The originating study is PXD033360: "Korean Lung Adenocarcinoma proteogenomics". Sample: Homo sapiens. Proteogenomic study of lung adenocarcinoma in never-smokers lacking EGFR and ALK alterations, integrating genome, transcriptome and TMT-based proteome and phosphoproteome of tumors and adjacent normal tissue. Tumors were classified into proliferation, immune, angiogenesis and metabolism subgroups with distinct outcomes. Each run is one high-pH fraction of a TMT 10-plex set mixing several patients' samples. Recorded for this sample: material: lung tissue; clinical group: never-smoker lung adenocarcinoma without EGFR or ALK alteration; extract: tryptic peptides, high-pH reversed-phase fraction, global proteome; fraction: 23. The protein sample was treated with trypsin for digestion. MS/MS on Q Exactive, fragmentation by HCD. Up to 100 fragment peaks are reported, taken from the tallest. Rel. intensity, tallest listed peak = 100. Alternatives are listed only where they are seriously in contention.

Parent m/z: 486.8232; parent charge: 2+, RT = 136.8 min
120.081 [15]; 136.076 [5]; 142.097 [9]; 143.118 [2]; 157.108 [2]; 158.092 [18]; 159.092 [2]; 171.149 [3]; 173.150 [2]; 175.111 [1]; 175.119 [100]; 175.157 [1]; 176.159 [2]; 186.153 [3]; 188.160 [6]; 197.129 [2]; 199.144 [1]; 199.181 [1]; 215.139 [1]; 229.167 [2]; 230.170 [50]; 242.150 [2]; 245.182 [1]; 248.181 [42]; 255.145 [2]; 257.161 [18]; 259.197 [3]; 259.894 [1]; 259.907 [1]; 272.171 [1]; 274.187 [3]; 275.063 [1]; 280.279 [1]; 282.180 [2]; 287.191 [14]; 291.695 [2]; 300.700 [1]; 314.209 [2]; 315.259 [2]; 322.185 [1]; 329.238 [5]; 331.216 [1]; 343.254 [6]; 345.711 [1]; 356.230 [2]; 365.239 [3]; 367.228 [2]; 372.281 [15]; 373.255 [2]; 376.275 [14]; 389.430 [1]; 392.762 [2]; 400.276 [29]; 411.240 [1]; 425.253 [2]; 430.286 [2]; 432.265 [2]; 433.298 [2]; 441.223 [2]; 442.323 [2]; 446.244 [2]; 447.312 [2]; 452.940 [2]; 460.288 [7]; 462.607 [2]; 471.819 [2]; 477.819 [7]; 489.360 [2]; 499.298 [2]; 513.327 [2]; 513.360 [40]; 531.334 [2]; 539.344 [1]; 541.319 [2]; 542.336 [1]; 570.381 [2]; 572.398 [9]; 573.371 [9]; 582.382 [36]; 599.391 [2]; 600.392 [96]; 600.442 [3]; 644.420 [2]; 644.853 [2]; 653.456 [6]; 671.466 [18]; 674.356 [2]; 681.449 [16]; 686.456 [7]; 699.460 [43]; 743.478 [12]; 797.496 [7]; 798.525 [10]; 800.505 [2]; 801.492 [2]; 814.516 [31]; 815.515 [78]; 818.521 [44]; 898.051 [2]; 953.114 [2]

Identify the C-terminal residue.
R, that is, arginine.

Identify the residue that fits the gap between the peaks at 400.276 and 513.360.
The spacing of 113.084 matches leucine or isoleucine (L/I), whose residue mass is 113.084.

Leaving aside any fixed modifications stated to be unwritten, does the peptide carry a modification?
Yes. Mods: a TMT 6/10/11-plex tag on the N-terminus.

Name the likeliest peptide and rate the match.
[+229.1629]-GLLSVVR
ID confidence: almost certain, 99%

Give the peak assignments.
157.108 y1-H2O | 158.092 y1-NH3 | 171.149 internal VV-CO | 175.119 y1 | 199.144 internal VV | 230.170 intact tag | 257.161 y2-NH3 | 259.197 a1 | 274.187 y2 | 287.191 b1 | 314.209 internal LLS | 356.230 y3-NH3 | 372.281 a2 | 373.255 y3 | 400.276 b2 | 460.288 y4 | 477.819 prec-H2O²⁺ | 513.360 b3 | 572.398 a4 | 573.371 y5 | 582.382 b4-H2O | 600.392 b4 | 671.466 a5 | 681.449 b5-H2O | 686.456 y6 | 699.460 b5 | 798.525 b6

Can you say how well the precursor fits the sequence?
By calculation the m/z is 486.8238, which means an error of -1.2 ppm.